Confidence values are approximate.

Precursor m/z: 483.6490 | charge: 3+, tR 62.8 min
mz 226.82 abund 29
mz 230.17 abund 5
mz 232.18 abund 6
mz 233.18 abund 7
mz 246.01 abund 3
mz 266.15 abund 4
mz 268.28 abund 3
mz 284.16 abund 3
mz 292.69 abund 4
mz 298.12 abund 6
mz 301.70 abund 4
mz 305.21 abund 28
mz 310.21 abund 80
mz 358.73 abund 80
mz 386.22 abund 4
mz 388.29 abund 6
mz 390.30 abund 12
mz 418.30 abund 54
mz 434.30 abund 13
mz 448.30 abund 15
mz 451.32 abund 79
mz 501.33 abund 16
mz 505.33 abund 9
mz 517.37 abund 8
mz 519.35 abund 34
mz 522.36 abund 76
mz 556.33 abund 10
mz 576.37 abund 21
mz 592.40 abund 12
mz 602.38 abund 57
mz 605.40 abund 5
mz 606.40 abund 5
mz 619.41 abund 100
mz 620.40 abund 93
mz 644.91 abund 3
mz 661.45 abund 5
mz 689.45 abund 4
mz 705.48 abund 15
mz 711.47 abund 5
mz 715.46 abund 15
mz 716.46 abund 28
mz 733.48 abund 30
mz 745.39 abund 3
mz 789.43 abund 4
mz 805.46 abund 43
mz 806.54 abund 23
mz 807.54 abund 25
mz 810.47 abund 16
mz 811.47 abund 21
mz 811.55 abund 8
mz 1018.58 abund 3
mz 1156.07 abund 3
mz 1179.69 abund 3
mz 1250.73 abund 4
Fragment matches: y1 +K[+304.2071] = 451.32, y2 +A = 522.36, y3 +P = 619.41, y3++ = 310.21, y4 +P = 716.46, y4++ = 358.73, b1 +[+304.2071]-I = 418.30, b2 +T = 519.35, b3 +T = 620.40, b4 +L = 733.48, y1-NH3 = 434.30, y2-NH3 = 505.33, y3-NH3++ = 301.70, b2-H2O = 501.33, b3-H2O = 602.38, b4-H2O = 715.46, a1 = 390.30, a3 = 592.40, a4 = 705.48, internal-PPA = 266.15, tag ion = 305.21
Suggested sequence: [+304.2071]-ITTLPPAK[+304.2071]
How sure: firm, 99%
Modified residues: a TMTpro tag on the N-terminus and a TMTpro tag on K8; Monoisotopic mass: 1447.9259 Da; Intensity explained: 73%; Observed mass: 1447.925 Da; Residues whose order the peaks leave open: none

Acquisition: Digest: trypsin. MS/MS acquired on Orbitrap Fusion Lumos.